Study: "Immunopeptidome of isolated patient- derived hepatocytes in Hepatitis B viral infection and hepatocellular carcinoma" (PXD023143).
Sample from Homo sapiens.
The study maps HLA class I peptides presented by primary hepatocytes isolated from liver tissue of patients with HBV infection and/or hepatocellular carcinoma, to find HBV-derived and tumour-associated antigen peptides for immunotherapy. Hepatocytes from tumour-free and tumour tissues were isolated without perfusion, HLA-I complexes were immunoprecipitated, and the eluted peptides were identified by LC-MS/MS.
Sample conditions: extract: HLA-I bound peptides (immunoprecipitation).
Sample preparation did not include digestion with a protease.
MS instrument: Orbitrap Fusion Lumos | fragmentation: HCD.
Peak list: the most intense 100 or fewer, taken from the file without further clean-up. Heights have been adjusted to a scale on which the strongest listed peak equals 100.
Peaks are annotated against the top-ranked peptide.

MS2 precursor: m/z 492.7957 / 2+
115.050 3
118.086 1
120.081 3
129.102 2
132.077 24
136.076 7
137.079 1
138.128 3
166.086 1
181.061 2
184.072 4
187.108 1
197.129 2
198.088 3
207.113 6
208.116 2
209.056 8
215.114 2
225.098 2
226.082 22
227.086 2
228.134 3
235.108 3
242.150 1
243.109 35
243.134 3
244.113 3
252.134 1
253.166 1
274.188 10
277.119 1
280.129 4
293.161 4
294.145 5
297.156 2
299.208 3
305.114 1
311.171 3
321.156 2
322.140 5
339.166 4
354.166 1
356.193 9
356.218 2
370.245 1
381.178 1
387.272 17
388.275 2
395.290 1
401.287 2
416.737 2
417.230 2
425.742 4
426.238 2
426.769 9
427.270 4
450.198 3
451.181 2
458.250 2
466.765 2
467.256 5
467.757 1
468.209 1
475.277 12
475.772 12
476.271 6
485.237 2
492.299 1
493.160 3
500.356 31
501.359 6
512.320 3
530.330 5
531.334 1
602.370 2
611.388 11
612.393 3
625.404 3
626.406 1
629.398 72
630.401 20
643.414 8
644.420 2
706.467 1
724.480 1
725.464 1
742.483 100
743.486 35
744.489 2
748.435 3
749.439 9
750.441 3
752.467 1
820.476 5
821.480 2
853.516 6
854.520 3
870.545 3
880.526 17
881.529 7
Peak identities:
118.086: y1
215.114: a2
225.098: b2-H2O
226.082: b2-NH3
227.086: b2-NH3 iso1
242.150: QL internal
243.109: b2
243.134: LE internal
244.113: b2 iso1
274.188: y2
339.166: b3-NH3
356.193: b3
356.218: LEL internal
370.245: y3-NH3
387.272: y3
388.275: y3 iso1
425.742: b7-NH3++
426.769: y7-H2O++
427.270: y7-H2O++ iso1
468.209: b4-NH3
485.237: b4
500.356: y4
501.359: y4 iso1
512.320: ELLR internal
611.388: y5-H2O
612.393: y5-H2O iso1
629.398: y5
630.401: y5 iso1
742.483: y6
743.486: y6 iso1
744.489: y6 iso2
853.516: y7-NH3
854.520: y7-NH3 iso1
870.545: y7
Candidates, best first:
#1 NQLELLRV (confidence 0.99)
Chemical formula: C43H77N13O13 | Monoisotopic mass: 983.5764 Da | Matched intensity: 64% | Bond coverage: 7 of 7 | From protein: Ribosome biogenesis regulatory protein homolog (RRS1, Q15050) | Residues: 267-274 | Taxon: Homo sapiens | Observed mass: 983.577 Da